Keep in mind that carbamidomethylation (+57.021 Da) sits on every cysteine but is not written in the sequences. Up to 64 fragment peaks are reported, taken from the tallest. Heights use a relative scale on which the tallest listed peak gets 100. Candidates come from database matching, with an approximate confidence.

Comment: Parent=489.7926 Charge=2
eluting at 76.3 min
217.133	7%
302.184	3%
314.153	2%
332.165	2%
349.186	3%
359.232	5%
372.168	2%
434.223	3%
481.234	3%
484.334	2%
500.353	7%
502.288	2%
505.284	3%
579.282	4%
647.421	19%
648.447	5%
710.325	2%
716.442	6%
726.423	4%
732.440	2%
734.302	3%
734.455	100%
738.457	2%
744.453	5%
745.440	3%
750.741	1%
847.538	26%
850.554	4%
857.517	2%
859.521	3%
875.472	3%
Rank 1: MLSFLLVR (0.99)
Mods: none
Elemental formula: C46H79N11O10S
Explained intensity: 71%
Measured neutral mass: 977.571 Da
Order not shown by the fragments: L5-R8
Fragment annotation: 500.353 [y4]; 647.421 [y5]; 734.455 [y6]; 847.538 [y7]; 332.165 [b3]; 716.442 [y6-H2O]; 314.153 [b3-H2O]; 217.133 [a2]

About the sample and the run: The sample originates from Flavobacterium johnsoniae. Sample details: medium: CYE medium. The proteins had been digested by trypsin. Instrument of acquisition: timsTOF Pro.